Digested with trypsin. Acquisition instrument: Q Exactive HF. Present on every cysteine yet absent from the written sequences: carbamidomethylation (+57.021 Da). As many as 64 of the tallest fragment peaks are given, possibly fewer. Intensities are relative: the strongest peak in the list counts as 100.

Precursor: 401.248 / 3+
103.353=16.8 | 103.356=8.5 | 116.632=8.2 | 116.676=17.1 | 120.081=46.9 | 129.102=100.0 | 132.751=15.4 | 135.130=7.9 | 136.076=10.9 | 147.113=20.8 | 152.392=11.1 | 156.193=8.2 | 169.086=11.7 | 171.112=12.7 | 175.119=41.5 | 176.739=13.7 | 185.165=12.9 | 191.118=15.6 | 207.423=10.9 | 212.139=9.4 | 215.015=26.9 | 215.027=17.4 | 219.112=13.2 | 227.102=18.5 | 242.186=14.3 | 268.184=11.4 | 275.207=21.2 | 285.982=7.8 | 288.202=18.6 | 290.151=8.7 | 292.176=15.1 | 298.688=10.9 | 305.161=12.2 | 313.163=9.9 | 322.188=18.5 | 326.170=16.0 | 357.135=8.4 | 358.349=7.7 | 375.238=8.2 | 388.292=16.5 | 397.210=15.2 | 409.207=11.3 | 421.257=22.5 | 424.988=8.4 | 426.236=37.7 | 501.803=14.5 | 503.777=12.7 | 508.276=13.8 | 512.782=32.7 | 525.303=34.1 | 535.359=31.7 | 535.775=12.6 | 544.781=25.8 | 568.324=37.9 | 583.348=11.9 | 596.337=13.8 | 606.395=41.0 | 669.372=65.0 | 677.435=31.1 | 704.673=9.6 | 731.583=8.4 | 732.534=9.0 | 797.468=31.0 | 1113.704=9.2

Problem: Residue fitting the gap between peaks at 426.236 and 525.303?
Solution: The gap is 99.067, which matches valine (V), residue mass 99.068.

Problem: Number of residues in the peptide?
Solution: Residues: 11.

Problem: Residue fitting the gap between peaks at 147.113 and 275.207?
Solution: The spacing comes out at 128.094. That corresponds to lysine (K), residue mass 128.095.

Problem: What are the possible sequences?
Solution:
* KAPEVAAFLKK, 99%

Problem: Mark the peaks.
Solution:
120.081,Imm-F
129.102,y1-18
147.113,y1
268.184,y4^2+
275.207,y2
290.151,internal AAF
326.170,internal PEV
388.292,y3
397.210,internal APEV
409.207,b4-17
426.236,b4
501.803,y9^2+
508.276,b5-17
525.303,b5
535.359,y4
596.337,b6
606.395,y5
677.435,y6

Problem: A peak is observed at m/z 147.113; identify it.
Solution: Identity of m/z 147.113: y1 - the last residue (K), charge 1+.